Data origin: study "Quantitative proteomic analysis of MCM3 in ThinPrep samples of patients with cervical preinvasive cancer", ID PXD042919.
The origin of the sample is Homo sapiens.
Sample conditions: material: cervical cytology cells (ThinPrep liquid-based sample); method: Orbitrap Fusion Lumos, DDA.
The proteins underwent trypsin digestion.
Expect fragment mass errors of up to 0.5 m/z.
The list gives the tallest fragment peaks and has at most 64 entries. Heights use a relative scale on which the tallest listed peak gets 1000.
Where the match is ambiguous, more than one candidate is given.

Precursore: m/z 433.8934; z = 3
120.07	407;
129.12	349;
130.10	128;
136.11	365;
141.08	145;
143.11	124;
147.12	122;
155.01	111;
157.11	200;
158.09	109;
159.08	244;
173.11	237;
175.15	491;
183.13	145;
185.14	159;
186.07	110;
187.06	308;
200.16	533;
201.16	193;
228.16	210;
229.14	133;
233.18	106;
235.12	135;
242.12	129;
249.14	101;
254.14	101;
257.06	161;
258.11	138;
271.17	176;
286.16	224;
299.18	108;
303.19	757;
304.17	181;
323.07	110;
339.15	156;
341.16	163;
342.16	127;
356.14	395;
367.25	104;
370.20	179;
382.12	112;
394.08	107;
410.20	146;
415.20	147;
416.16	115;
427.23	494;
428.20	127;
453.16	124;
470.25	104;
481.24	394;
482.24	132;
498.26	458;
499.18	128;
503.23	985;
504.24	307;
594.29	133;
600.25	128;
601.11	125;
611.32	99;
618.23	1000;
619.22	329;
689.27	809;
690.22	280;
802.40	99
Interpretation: NLQAAIADAEQR 0.99
Modifications: none; Elemental formula: C53H90N18O20; Precursor error: +0.4 ppm; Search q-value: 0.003; Order not fixed by the main ion series: N1-L2, A9-E10
Assignments: y1-18 157.11, y1 175.15, a2 200.16, b2 228.16, y2-17 286.16, y2 303.19, b3-17 339.15, b3 356.14, b4-17 410.20, y3-17 415.20, b4 427.23, b4 iso1 428.20, a5 470.25, b5-17 481.24, b5-17 iso1 482.24, b5 498.26, b5 iso1 499.18, y4 503.23, y4 iso1 504.24, y5-18 600.25, b6 611.32, y5 618.23, y5 iso1 619.22, y6 689.27, y6 iso1 690.22, y7 802.40